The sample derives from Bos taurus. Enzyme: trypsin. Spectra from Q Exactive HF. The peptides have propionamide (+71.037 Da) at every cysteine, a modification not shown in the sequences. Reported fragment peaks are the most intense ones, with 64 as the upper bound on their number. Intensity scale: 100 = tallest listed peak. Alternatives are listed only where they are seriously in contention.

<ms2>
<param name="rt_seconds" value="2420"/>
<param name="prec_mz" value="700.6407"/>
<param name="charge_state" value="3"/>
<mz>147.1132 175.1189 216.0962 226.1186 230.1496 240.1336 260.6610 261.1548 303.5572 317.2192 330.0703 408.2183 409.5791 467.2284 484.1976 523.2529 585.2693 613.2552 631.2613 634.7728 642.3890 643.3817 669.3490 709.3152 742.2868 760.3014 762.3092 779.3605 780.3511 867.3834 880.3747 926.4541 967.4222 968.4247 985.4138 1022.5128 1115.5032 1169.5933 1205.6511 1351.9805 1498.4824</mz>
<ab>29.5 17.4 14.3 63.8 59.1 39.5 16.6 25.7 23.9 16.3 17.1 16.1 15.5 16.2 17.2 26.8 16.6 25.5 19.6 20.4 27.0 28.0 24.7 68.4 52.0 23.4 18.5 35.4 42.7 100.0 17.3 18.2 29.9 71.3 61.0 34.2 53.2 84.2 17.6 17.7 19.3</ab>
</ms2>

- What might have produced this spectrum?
  EKEEDEPQFTSAGEN[Deamidated]FNK - 95%

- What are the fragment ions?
  y1 +K at 147.1132; y2 +N at 261.1548; y3 +F at 408.2183; y4 +N[Deamidated] at 523.2529; y6 +GE at 709.3152; y7 +A at 780.3511; y8 +S at 867.3834; y9 +T at 968.4247; y10 +F at 1115.5032; b5 at 631.2613; b6 +E at 760.3014; b8 +PQ at 985.4138; b2-H2O at 240.1336; b5-H2O at 613.2552; b6-H2O at 742.2868; b8-H2O²⁺ at 484.1976; a2 at 230.1496; internal SAG at 216.0962; internal PQ at 226.1186

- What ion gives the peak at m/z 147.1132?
  The m/z 147.1132 peak is y1, meaning the last residue (K), charge 1+.

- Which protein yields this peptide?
  Cytosol aminopeptidase (LAP3, P00727), residues 44 to 61.